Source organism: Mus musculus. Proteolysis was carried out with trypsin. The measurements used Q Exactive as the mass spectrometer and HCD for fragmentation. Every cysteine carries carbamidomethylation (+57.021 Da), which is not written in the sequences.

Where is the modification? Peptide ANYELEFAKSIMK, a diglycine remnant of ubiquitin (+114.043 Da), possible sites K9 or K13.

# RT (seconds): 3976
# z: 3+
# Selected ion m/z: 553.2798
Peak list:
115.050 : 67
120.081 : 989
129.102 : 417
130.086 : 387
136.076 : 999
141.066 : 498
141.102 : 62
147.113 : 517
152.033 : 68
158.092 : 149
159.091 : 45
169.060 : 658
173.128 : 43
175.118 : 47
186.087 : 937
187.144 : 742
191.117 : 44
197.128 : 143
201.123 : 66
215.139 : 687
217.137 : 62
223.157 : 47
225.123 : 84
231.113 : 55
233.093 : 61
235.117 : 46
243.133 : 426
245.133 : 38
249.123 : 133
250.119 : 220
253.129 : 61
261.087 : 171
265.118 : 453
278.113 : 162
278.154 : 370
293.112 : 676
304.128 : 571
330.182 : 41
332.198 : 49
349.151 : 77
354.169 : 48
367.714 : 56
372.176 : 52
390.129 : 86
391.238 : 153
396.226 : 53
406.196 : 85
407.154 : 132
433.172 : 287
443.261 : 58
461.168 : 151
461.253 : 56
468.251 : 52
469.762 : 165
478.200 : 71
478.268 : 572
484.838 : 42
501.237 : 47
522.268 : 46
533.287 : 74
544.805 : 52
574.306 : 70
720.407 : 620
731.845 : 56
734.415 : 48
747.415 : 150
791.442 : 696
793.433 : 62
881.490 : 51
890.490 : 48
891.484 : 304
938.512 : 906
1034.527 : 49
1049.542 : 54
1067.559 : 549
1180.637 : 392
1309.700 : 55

Checked against y1 at 147.113, y2 at 278.154 and y4 at 478.268: K9 fits, no fit for K13. K9 carries the modification: ANYELEFAK[GG]SIMK.

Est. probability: 0.99
Labelled peaks:
mz,ion
136.076,immonium Y
120.081,immonium F
186.087,b2
938.512,y7
791.442,y6
215.139,internal EL-CO
293.112,internal YE
169.060,b2-NH3
720.407,y5
478.268,y4
1067.559,y8
147.113,y1
265.118,internal YE-CO
243.133,internal EL
129.102,y1-H2O
1180.637,y9
130.086,y1-NH3
278.154,y2
250.119,internal NY-CO
469.762,y7 2+
278.113,internal NY
391.238,y3
461.168,b4-NH3
158.092,a2
407.154,internal NYE
406.196,internal YEL
225.123,internal EL-H2O
349.151,b3
478.200,b4
201.123,internal SI
217.137,internal IM-CO
443.261,internal K[GG]SI
461.253,y7-NH3 2+
1049.542,y8-H2O
396.226,y6 2+
372.176,internal ELE
354.169,internal ELE-H2O
173.128,internal SI-CO
245.133,internal IM